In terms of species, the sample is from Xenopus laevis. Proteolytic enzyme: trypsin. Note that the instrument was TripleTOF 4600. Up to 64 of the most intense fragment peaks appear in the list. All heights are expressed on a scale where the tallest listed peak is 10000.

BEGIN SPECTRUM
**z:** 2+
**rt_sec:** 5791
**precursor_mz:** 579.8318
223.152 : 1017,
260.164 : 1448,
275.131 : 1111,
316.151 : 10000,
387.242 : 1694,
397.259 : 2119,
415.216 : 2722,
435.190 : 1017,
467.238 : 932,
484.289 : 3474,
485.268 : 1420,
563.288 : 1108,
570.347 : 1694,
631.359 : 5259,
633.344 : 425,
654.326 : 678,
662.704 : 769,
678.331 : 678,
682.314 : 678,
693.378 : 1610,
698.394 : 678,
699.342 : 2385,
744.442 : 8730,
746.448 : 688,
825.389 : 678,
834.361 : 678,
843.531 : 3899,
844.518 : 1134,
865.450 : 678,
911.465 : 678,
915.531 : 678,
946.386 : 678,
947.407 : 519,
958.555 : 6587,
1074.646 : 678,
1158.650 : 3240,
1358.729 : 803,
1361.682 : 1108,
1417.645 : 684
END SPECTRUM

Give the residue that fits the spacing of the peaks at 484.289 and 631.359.
A gap of 147.070 fits phenylalanine (F), residue mass 147.068.

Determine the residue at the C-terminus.
K = lysine.

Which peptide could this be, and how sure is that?
SLDVIFSHIK
Est. probability: 0.99

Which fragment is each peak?
316.151 [b3] | 744.442 [y6] | 631.359 [y5] | 484.289 [y4] | 1158.650 [parent] | 415.216 [b4] | 397.259 [y3]

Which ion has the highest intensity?
You are looking at b3 at m/z 316.151, which corresponds to the first 3 residues (SLD), charge 1+.

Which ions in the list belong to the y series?
y3, y4, y5 and y6.